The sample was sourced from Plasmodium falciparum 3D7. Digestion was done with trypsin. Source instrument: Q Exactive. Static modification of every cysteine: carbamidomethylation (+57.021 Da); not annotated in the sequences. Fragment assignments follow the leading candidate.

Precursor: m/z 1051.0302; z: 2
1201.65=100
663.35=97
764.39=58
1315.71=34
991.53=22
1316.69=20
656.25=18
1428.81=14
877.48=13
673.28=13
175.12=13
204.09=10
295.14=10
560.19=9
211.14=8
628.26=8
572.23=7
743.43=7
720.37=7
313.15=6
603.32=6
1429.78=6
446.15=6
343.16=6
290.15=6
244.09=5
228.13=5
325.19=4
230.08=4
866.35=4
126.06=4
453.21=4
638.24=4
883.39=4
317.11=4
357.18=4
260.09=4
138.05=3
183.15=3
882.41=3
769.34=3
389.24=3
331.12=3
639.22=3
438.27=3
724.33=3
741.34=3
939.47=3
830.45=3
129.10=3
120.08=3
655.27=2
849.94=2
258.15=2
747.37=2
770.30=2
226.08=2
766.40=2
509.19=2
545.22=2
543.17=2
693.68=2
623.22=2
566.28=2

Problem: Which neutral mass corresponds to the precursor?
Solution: Applying (m/z − 1.00728) × 2 yields 2100.046 Da.

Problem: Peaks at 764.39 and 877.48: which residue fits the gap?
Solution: A difference of 113.09 is observed; it matches leucine or isoleucine (L/I), residue mass 113.08.

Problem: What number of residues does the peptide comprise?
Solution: It contains 18 residues.

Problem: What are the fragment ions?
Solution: 175.12: y1 +R, 290.15: y2 +D, 453.21: y3 +Y, 663.35: y5 +PL, 764.39: y6 +T, 877.48: y7 +I, 991.53: y8 +N, 1201.65: y10 +PL, 1315.71: y11 +N, 228.13: b2 +IN, 343.16: b3 +D, 673.28: b6 +SNE, 747.37: y6-NH3, 655.27: b6-H2O, 656.25: b6-NH3, 769.34: b7-NH3, 882.41: b8-H2O, 883.39: b8-NH3, 183.15: int. PL-CO, 211.14: int. PL, 226.08: int. NE-H2O, 230.08: int. ND, 244.09: int. NE, 317.11: int. NDS, 325.19: int. INP, 331.12: int. SNE, 357.18: int. NEI, 438.27: int. INPL, 446.15: int. DSNE

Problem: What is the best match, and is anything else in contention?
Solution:
* INDSNEINPLNITPLYDR	confident, 99%